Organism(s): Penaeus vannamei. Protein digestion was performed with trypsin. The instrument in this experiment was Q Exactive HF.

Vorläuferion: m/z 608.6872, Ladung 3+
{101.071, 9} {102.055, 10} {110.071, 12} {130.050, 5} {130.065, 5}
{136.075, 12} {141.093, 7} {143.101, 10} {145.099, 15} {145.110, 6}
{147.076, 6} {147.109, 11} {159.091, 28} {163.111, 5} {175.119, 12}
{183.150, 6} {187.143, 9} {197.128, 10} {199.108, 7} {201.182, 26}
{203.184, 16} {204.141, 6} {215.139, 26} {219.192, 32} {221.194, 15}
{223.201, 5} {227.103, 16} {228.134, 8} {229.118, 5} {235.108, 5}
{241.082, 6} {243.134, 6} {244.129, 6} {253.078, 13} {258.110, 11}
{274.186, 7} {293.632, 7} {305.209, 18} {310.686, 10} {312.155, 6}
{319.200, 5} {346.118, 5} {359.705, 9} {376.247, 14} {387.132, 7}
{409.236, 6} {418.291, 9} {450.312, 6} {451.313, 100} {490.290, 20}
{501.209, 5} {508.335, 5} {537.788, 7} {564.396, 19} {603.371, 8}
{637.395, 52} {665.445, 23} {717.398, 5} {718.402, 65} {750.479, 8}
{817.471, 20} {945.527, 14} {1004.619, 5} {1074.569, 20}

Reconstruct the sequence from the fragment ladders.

At charge 3+, a precursor m/z of 608.6872 gives a neutral mass of 1823.040 Da.

y series, reading in from the C-terminus, initial value water plus a proton (19.018):
y1 451.313: +432.295 = K(+304.21)
y2 637.395: +186.082 = W
y3 750.479: +113.084 = L/I
The gap from the last y ion to the whole peptide (MH+) is 1073.57, which corresponds to a gap, left open

From a start of one proton (1.007), the b ions read from the N-terminal end:
b1 376.247: +375.240 = A with the terminal +304.21
b2 490.290: +114.043 = N
b3 603.371: +113.081 = L/I
b4 718.402: +115.031 = D
b5 817.471: +99.069 = V
b6 945.527: +128.056 = Q
b7 1074.569: +129.042 = E
MH+ - H2O - last b ion: 731.47 = a gap, left open

With a calculated mass of 1823.040 Da, [+304.2054]-ANLDVQEIWK[+304.2054] is the matched peptide. These steps cannot tell L from I.

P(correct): 0.99
Labelled peaks:
y_1+ 451.313
b_4+ 718.402
y_2+ 637.395
Imm-W 159.091
int EI-CO 215.139
b_5+ 817.471
b_7+ 1074.569
b_2+ 490.290
cleaved tag 305.209
b_6+ 945.527
b_1+ 376.247
Imm-E 102.055
y_2-NH3++ 310.686
Imm-Q 101.071
int NL 228.134
b_3+ 603.371
y_3+ 750.479
int EI 243.134
y_2++ 319.200
int LD 229.118